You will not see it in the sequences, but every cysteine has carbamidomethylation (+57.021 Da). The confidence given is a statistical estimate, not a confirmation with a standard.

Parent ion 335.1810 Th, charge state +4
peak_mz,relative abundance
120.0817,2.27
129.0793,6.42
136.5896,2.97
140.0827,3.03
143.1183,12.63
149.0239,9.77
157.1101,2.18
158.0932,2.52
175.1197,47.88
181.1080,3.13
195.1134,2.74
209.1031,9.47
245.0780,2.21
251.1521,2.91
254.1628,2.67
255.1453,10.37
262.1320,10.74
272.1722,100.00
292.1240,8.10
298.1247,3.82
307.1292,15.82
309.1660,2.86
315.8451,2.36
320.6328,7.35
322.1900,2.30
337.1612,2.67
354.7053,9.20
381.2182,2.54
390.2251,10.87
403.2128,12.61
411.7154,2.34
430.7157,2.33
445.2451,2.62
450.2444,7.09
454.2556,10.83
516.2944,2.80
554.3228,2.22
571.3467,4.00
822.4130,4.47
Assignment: GAAHLKDELMPR
Posterior probability: 0.99
Modified residues: none; Chemical formula: C57H96N18O17S; Calculated mass: 1336.6922 Da; Mass error: +2.0 ppm; Explained intensity: 63%; Backbone bonds with an ion: 6 of 11; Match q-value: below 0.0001; Protein: Argininosuccinate synthase (argG, Q57FU2); Location: 302-313; Taxon: Brucella abortus
Fragment assignments: 136.5896: y2(2+), 157.1101: y1-H2O, 158.0932: y1-NH3, 175.1197: y1, 181.1080: internal-AH-CO, 209.1031: internal-AH, 245.0780: internal-DE, 251.1521: internal-HL, 254.1628: y2-H2O, 255.1453: y2-NH3, 272.1722: y2, 309.1660: a4, 322.1900: internal-AHL, 337.1612: b4, 403.2128: y3, 411.7154: b8(2+), 450.2444: b5, 516.2944: y4, 822.4130: b8

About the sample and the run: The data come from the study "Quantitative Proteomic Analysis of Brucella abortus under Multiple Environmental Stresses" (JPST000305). The sample is from Brucella abortus. Recorded for this sample: strain: 104-M; material: cells. The protease here was trypsin. The spectra were recorded on Q Exactive.